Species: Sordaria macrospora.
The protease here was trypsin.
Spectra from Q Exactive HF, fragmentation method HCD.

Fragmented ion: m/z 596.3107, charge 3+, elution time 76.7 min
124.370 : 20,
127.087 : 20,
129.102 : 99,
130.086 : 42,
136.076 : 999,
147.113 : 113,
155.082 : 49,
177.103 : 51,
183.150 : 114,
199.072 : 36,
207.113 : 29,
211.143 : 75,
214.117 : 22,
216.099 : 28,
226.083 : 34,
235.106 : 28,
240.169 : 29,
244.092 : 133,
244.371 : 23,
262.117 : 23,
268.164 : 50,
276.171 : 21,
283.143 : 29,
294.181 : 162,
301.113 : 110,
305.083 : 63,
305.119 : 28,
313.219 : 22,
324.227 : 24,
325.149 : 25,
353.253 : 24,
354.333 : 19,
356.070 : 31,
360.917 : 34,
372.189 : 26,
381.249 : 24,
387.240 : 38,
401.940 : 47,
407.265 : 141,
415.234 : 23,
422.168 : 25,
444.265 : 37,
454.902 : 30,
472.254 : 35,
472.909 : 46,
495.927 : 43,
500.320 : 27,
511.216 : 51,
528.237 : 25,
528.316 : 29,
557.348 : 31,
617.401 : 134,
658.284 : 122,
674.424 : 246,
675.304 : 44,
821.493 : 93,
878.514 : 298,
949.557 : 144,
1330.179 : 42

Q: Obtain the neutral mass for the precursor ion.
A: Computed: 1785.910 Da. Method: (m/z − 1.00728) × 3.

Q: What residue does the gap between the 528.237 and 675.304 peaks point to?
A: The two peaks differ by 147.067; this matches phenylalanine (F), residue mass 147.068.

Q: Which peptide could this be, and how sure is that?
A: NEGVGAFYAGFGPILFK (prob. 99%)

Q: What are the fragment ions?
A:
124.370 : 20 n/a,
127.087 : 20 internal-GP-28,
129.102 : 99 y1-18,
130.086 : 42 y1-17,
136.076 : 999 immonium Y,
147.113 : 113 y1,
155.082 : 49 internal-GP,
177.103 : 51 n/a,
183.150 : 114 internal-PI-28,
199.072 : 36 n/a,
207.113 : 29 internal-YA-28,
211.143 : 75 internal-PI,
214.117 : 22 internal-GVG,
216.099 : 28 a2,
226.083 : 34 b2-18,
235.106 : 28 internal-YA,
240.169 : 29 n/a,
244.092 : 133 b2,
244.371 : 23 n/a,
262.117 : 23 internal-GFG,
268.164 : 50 internal-GPI,
276.171 : 21 y2-18,
283.143 : 29 n/a,
294.181 : 162 y2,
301.113 : 110 b3,
305.083 : 63 n/a,
305.119 : 28 n/a,
313.219 : 22 n/a,
324.227 : 24 internal-PIL,
325.149 : 25 n/a,
353.253 : 24 n/a,
354.333 : 19 n/a,
356.070 : 31 n/a,
360.917 : 34 n/a,
372.189 : 26 n/a,
381.249 : 24 internal-GPIL,
387.240 : 38 n/a,
401.940 : 47 n/a,
407.265 : 141 y3,
415.234 : 23 internal-FGPI,
422.168 : 25 n/a,
444.265 : 37 n/a,
454.902 : 30 n/a,
472.254 : 35 n/a,
472.909 : 46 n/a,
495.927 : 43 n/a,
500.320 : 27 n/a,
511.216 : 51 b6-17,
528.237 : 25 b6,
528.316 : 29 n/a,
557.348 : 31 n/a,
617.401 : 134 y5,
658.284 : 122 b7-17,
674.424 : 246 y6,
675.304 : 44 b7,
821.493 : 93 y7,
878.514 : 298 y8,
949.557 : 144 y9,
1330.179 : 42 n/a

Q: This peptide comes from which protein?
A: Mitochondrial phosphate carrier protein (SMACR_04143, A0A8S8ZS97), residues 175 to 191.